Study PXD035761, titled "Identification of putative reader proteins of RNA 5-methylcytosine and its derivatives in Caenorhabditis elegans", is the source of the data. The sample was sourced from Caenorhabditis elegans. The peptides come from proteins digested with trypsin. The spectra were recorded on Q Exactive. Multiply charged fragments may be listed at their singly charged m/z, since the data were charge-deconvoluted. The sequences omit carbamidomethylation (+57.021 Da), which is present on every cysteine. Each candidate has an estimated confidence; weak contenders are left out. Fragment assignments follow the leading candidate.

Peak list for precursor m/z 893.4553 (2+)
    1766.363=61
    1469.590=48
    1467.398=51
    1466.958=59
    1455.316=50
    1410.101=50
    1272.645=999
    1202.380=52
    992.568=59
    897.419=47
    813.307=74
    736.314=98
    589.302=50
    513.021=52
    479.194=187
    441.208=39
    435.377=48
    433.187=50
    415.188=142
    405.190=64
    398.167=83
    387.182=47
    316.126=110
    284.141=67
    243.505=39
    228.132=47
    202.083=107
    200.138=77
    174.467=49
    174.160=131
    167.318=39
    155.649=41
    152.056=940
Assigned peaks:
y11: 1272.645
b2 +NS: 202.083
b3 +N: 316.126
b4 +V: 415.188
b4-NH3: 398.167
Hits:
1. NSNVVPLTWAEEGLEK: 90%
Modifications: none | Error: +0.9 ppm | Bonds covered: 4 of 15 | Organism: Caenorhabditis elegans | Neutral mass: 1784.896 Da | Order taken from the database: N1-S2, P6-K16